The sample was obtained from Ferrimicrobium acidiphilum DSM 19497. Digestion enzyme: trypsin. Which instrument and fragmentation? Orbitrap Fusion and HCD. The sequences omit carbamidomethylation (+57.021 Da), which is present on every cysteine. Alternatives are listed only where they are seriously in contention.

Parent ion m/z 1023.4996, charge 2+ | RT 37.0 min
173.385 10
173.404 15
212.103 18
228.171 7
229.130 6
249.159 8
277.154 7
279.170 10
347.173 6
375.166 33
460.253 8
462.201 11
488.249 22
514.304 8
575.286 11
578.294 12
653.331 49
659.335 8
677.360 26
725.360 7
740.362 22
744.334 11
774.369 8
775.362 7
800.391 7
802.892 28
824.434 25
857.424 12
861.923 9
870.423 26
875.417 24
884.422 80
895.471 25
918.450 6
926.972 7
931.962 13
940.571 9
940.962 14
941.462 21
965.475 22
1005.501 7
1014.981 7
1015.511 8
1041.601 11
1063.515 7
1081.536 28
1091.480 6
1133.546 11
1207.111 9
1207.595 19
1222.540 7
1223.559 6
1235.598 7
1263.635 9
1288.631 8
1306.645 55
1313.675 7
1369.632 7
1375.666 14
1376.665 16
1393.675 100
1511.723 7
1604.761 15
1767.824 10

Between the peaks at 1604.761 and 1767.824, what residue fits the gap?
They sit 163.063 apart, and that matches tyrosine (Y) (residue mass 163.063).

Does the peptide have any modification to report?
No reportable modification.

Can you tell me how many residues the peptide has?
Number of residues: 20.

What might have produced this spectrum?
VKGGTAYFAEGPGASPNYIF, 99%

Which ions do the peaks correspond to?
279.170  y2
653.331  y5
740.362  y6
965.475  y9
1369.632  y13
228.171  b2
514.304  b6
677.360  b7
824.434  b8
895.471  b9
1081.536  b11
1235.598  b13
1306.645  b14
1393.675  b15
1604.761  b17
802.892  b17++
1767.824  b18
884.422  b18++
940.962  b19++
1133.546  y11-H2O
1063.515  b11-H2O
1288.631  b14-H2O
1375.666  b15-H2O
1376.665  b15-NH3
875.417  b18-H2O++
931.962  b19-H2O++
1014.981  prec-NH3++
212.103  internal-PN
249.159  internal-YI-CO
277.154  internal-YI
375.166  internal-PNY
462.201  internal-SPNY
488.249  internal-PNYI
941.462  b19++ isotope

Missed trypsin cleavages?
Missed cleavage count: 1; located after K2.

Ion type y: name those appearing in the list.
y2, y5, y6, y9 and y13.